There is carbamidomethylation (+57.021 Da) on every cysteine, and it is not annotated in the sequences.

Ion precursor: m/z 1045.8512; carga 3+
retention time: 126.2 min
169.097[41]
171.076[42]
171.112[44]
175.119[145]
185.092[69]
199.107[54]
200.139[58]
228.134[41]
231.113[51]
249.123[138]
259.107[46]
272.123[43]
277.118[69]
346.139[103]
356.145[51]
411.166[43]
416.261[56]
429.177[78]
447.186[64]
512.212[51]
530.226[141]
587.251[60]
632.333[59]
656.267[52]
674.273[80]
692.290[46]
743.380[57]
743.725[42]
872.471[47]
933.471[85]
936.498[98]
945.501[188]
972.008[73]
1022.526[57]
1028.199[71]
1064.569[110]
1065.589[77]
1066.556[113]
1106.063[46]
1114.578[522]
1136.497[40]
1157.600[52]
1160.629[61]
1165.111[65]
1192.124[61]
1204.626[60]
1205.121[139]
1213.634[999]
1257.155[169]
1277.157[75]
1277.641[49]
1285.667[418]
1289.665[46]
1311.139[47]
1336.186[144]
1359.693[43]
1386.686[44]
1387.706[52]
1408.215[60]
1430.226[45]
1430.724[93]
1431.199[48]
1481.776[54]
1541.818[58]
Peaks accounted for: 175.12 = y1 +R | 416.26 = y3 +LQ | 632.33 = y5 +SE | 945.50 = y8 +AIE | 936.50 = y17++ | 972.01 = y18++ +A | 1022.53 = y19++ +T | 1114.58 = y21++ +PS | 1165.11 = y22++ +T | 1213.63 = y23++ +P | 1257.16 = y24++ +S | 1285.67 = y25++ +G | 1336.19 = y26++ +T | 1386.69 = y27++ +T | 1430.23 = y28++ +S | 277.12 = b2 +EF | 743.38 = y6-H2O | 1106.06 = y21-NH3++ | 1204.63 = y23-H2O++ | 1205.12 = y23-NH3++ | 1277.16 = y25-NH3++ | 259.11 = b2-H2O | 346.14 = b3-H2O | 447.19 = b4-H2O | 692.29 = b7-H2O | 249.12 = a2 | 171.11 = internal-PT-CO | 185.09 = internal-SP | 199.11 = internal-PT | 1430.72 = y28++ 13C
Interpretation: EFSTTGSPTPSTAGGTVLERVDAIESELQR
Probability: 0.99
Other candidates: none
Molecular formula: C132H215N37O51
Theoretical neutral mass: 3134.5368 Da
Precursor mass error: -1.6 ppm
Explained intensity: 67%
Bond coverage: 15 of 29
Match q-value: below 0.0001
Order not fixed by the main ion series: E1-F2, P10-S11, G14-D22, A23-E25, S26-E27, L28-Q29

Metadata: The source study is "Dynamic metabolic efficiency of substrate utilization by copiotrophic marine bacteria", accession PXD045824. Species in the dataset: Alteromonas macleodii and Ruegeria pomeroyi DSS-3. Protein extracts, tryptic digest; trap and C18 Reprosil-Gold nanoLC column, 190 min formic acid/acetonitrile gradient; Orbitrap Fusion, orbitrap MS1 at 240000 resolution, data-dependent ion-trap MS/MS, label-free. Proteins were subjected to digestion with trypsin. Recorded on Orbitrap Fusion.